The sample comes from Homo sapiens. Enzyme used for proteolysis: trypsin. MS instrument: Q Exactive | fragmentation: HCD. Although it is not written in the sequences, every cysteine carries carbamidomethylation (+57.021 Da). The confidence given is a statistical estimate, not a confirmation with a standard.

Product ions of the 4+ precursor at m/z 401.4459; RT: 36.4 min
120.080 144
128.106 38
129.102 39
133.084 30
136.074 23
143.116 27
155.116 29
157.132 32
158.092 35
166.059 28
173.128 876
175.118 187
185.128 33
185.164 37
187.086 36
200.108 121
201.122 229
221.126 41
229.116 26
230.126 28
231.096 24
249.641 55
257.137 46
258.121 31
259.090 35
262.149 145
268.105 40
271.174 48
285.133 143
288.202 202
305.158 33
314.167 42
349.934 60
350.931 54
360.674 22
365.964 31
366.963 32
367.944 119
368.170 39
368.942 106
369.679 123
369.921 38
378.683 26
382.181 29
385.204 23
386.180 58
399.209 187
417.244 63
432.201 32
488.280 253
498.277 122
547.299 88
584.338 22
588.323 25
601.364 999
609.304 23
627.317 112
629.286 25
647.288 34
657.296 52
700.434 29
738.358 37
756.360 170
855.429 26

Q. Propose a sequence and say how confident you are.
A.
- TFHFNTVEEVHSR (very high, 99%)

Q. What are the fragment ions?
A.
y1	175.12
y2	262.15
y3	399.21
y3²⁺	200.11
y4	498.28
y4²⁺	249.64
y5	627.32
y5²⁺	314.17
y6	756.36
y6²⁺	378.68
y7	855.43
b3	386.18
b5	647.29
y1-NH3	158.09
y3-NH3	382.18
y5-H2O²⁺	305.16
y6-H2O²⁺	369.68
b3-H2O	368.17
b4-H2O²⁺	258.12
b5-H2O	629.29
a2	221.13
int(FHF)	432.20
F immonium	120.08

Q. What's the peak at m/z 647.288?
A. m/z 647.288 = b5; the first 5 residues (TFHFN), charge 1+.

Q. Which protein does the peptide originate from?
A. Leukocyte elastase inhibitor (SERPINB1, P30740), residues 57 to 69.

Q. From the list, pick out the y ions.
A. y1, y2, y3, y4, y5, y6 and y7.

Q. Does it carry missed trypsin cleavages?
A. None present.